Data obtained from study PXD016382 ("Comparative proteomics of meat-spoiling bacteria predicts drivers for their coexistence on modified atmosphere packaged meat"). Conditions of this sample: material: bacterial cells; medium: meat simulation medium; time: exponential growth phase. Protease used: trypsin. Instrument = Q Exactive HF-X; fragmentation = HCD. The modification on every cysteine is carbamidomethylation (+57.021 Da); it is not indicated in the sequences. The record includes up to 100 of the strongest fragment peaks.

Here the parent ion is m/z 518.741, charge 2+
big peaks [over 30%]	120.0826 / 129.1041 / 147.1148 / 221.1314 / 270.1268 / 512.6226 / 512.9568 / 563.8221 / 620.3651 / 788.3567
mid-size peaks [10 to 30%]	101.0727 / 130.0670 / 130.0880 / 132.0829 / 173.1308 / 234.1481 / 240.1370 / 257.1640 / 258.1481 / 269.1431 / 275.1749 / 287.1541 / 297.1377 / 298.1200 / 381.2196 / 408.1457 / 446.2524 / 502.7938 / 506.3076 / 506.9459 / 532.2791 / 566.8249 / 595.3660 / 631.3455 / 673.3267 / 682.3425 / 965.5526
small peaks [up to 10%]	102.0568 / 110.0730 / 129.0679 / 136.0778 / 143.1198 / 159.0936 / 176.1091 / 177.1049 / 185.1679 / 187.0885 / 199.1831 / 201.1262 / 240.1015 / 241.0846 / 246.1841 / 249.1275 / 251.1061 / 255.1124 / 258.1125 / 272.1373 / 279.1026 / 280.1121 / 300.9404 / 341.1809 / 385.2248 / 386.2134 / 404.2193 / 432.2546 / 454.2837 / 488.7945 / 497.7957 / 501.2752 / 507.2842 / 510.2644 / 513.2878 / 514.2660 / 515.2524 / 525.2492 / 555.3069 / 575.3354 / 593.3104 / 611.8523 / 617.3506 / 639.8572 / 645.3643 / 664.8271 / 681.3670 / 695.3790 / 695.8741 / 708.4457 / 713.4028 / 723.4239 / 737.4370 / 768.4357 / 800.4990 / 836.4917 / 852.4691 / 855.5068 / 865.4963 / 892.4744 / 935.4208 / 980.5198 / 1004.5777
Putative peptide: TFDYEFSK, probability 99%
Modified residues: none | Bond coverage: 7 of 7 | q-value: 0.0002 | Protein's organism: Carnobacterium maltaromaticum | Measured neutral mass: 1035.467 Da
Fragment matches: 102.0568 imm E, 120.0826 imm F, 129.1041 y1-H2O, 130.0880 y1-NH3, 136.0778 imm Y, 147.1148 y1, 221.1314 a2, 234.1481 y2, 249.1275 b2, 381.2196 y3, 408.1457 DYE internal, 510.2644 y4, 673.3267 y5, 788.3567 y6, 935.4208 y7
Probable co-eluting peptide: QWIDRPLIQEQK (3+, m/z 518.63): 275.1749 y2, 404.2193 y3, 532.2791 y4, 645.3643 y5, 855.5068 y7